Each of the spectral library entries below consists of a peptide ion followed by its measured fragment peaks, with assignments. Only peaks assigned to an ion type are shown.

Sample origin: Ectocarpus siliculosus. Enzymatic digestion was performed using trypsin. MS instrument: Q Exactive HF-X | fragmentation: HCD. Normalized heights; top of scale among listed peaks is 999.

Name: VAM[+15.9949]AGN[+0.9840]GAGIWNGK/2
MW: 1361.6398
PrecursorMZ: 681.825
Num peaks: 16
129.10 999 y1-18
130.09 241 y1-17
143.12 344 a2
147.11 511 y1
159.09 271 imm W
171.11 537 b2
204.13 337 y2
318.15 445 b3
318.18 163 y3
504.26 536 y4
649.83 200 p-64^2
674.36 258 y6
802.42 293 y8
917.45 249 y9
974.47 499 y10
1045.50 446 y11
ID confidence: 0.99

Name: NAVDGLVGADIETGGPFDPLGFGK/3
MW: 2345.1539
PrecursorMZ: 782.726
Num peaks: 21
186.09 477 b2
204.13 496 y2
244.09 242 internal GAD
268.13 229 b3-17
285.15 309 b3
286.14 204 internal AVD
408.22 248 y4
489.26 394 y9^2
570.29 404 b6
618.36 999 y6
641.36 237 a7
669.36 270 b7
733.39 230 y7
776.72 202 p-18^3
777.05 357 p-17^3
880.46 368 y8
894.44 336 b10-18
977.49 425 y9
1034.52 351 y10
1091.55 446 y11
1192.59 347 y12
ID confidence: 0.99

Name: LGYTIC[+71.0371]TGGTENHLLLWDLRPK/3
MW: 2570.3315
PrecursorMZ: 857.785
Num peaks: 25
187.14 126 internal TI-28
215.14 80 internal TI
229.12 97 internal DL
247.11 137 internal YT-18
265.12 104 internal YT
304.13 157 internal GYT-18
322.14 126 internal GYT
334.18 126 b3
417.21 422 b4-18
435.22 243 b4
513.35 622 y4
530.30 106 b5-18
628.38 166 y5
814.46 290 y6
866.46 85 y15-17^2
874.98 340 y15^2
916.99 88 y16-17^2
925.50 423 y16^2
927.54 298 y7
1003.52 137 y17-18^2
1004.02 198 y17-17^2
1012.52 999 y17^2
1040.63 290 y8
1069.06 368 y18^2
1110.59 81 y19-18^2
ID confidence: 0.90

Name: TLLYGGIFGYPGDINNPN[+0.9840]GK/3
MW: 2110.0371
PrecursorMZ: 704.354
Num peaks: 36
147.11 159 y1
155.08 79 internal PG
187.11 90 y2-17
187.14 734 a2
201.12 158 internal DI-28
204.13 314 y2
215.14 551 b2
228.14 89 internal IN
229.12 102 internal DI
233.17 303 internal IF-28
261.16 255 internal IF
270.11 347 internal PGD
278.12 92 internal YGG
319.16 158 y3
328.22 108 b3
383.19 95 internal PGDI
391.20 118 internal LYGG
398.20 146 y4-18
416.21 571 y4
497.24 150 internal PGDIN
504.74 76 y10-18^2
513.75 940 y10^2
530.25 101 y5
587.32 125 b6-18
605.33 101 b6
611.28 233 internal PGDINN
644.30 268 y6
700.40 71 b7-18
718.42 123 b7
757.38 149 y7
872.41 151 y8
904.49 166 b9-18
922.49 92 b9
929.43 376 y9
1009.46 141 y10-17
1026.49 999 y10
ID confidence: 0.99

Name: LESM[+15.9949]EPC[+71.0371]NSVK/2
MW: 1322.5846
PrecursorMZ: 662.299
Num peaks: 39
102.06 62 imm E
129.10 102 y1-18
130.09 71 y1-17
147.11 198 y1
215.14 631 a2
235.07 246 internal SM[+15.9949]
243.13 487 b2
246.18 57 y2
277.09 69 internal M[+15.9949]E
312.15 52 b3-18
330.17 105 b3
333.21 70 y3
346.11 100 internal ESM[+15.9949]-18
359.68 43 y6^2
364.12 192 internal ESM[+15.9949]
386.15 50 internal PC[+71.0371]N
447.26 82 y4
459.19 53 b4-18
473.18 43 internal PC[+71.0371]NS
477.20 47 b4
497.72 43 y8^2
509.24 89 y9-64^2
532.23 41 y9-18^2
541.24 98 y9^2
572.25 39 internal PC[+71.0371]NSV
588.24 33 b5-18
606.25 48 b5
621.30 77 y5
630.30 87 p-64^2
653.30 62 p-18^2
701.33 42 y6-17
718.36 999 y6
829.39 122 y7-18
847.40 330 y7
994.44 89 y8
1017.47 167 y9-64
1064.43 32 y9-17
1081.47 373 y9
1210.51 63 y10
ID confidence: 0.90